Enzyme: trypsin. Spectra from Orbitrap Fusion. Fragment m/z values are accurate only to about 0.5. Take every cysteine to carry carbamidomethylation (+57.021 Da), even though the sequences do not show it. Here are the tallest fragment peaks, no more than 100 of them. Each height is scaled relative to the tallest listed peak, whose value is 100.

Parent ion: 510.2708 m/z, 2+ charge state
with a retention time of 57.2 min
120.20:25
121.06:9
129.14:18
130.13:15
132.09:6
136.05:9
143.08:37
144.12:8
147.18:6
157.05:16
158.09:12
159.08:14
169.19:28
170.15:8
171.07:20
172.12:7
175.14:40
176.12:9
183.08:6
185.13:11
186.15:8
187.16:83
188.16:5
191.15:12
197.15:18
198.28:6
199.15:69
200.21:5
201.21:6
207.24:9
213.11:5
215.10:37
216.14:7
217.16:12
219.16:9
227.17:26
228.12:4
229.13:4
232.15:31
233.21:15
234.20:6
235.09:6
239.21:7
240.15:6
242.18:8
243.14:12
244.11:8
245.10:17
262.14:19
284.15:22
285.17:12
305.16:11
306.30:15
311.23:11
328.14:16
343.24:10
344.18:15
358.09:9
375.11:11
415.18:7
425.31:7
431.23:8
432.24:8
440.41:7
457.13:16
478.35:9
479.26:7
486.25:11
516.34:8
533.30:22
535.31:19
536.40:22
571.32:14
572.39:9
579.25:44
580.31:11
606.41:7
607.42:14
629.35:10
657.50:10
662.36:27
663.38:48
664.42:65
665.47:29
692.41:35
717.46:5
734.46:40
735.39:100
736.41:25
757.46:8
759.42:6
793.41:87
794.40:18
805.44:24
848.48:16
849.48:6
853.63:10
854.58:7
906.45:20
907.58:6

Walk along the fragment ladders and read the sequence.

The 2+ precursor ion, m/z 510.2708, has neutral mass 1018.527 Da.

For the y series, read from the C-terminus and start from water plus a proton (19.018):
y1 175.14: +156.12 = R
y3 432.24: +257.10 = a gap (could be A + W, or C(+57.02) + P, or E + K/Q, or R + T, in either order)
y4 533.30: +101.06 = T
y5 662.36: +129.06 = E
y6 793.41: +131.05 = M
y7 906.45: +113.04 = L/I
Step from the last y ion to MH+: 113.08 = L/I

b-ion ladder, read starting at the N-terminus, from a single proton (1.007):
b2 227.17: +226.16 = a gap (could be E + P, or L/I + L/I, in either order)
b3 358.09: +130.92 = M

Together the steps give LLMET[257.10 Da]R, with each open stretch written as its mass. L = Leu or Ile.

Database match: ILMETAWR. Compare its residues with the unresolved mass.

AW weighs 257.116, for the gap of 257.10.
Whole peptide: calculated 1018.527 Da, measured 1018.527.

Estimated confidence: 0.99
Peak annotations:
| m/z | ion |
|---|---|
| 793.41 | y6 |
| 199.15 | a2 |
| 175.14 | y1 |
| 662.36 | y5 |
| 227.17 | b2 |
| 533.30 | y4 |
| 906.45 | y7 |
| 794.40 | y6 13C |
| 344.18 | y2-NH3 |
| 159.08 | immonium W |
| 343.24 | y2-H2O |
| 358.09 | b3 |
| 432.24 | y3 |
| 516.34 | y4-NH3 |
| 415.18 | y3-NH3 |
| 907.58 | y7 13C |